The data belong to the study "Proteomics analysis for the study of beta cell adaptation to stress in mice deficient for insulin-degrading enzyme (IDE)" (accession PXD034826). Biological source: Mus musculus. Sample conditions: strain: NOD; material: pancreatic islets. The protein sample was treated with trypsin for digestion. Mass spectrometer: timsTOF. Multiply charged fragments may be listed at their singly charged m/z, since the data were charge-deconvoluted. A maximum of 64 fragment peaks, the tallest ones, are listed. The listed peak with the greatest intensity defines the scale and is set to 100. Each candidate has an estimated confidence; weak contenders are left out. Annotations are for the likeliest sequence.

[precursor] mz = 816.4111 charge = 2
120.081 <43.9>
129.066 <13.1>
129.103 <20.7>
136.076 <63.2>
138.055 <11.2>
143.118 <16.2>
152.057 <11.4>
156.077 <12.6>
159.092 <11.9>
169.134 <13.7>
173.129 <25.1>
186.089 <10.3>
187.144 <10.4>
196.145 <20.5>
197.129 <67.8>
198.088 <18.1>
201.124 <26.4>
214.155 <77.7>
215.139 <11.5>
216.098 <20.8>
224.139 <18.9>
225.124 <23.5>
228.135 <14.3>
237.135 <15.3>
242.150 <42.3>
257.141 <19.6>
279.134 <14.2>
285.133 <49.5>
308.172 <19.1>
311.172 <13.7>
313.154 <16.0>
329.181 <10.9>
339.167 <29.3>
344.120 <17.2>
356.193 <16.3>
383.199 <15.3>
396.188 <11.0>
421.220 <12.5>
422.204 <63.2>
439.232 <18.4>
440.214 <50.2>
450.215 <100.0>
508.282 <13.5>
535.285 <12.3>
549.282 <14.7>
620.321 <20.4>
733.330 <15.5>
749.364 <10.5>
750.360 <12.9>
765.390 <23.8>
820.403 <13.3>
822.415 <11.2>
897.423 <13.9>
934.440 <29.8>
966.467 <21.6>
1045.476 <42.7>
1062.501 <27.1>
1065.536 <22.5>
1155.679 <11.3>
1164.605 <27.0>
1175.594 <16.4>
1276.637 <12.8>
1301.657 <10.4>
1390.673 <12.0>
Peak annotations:
y2 +FF 313.15
y3 +H 450.22
y4 +V 549.28
y5 +A 620.32
y6 +E 749.36
y7 +A 820.40
y8 +N 934.44
y9 +Q 1062.50
y10 +I 1175.59
y11 +T 1276.64
y12 +N 1390.67
b2 +QL 242.15
b3 +N 356.19
y9-NH3 1045.48
b2-H2O 224.14
b2-NH3 225.12
b3-NH3 339.17
b4-H2O 439.23
b4-NH3 440.21
b10-H2O 1065.54
b11-H2O 1164.61
b12-H2O 1301.66
a2 214.16
int. NA 186.09
int. TI-CO 187.14
int. TI-H2O 197.13
int. NT-H2O 198.09
int. TI 215.14
int. NT 216.10
int. LN 228.14
int. VH 237.14
int. HF-CO 257.14
int. HF 285.13
int. AVH 308.17
int. LNT-H2O 311.17
int. LNT 329.18
Imm-F 120.08
Best hit: QLNTIQNAEAVHFF
Confidence: 99%
Modifications: none
Share of listed intensity explained: 65%
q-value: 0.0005
Source protein: 4-aminobutyrate aminotransferase, mitochondrial (Abat, P61922)
Position in protein: 61-74
Species: Mus musculus
Order not shown by the fragments: Q1-L2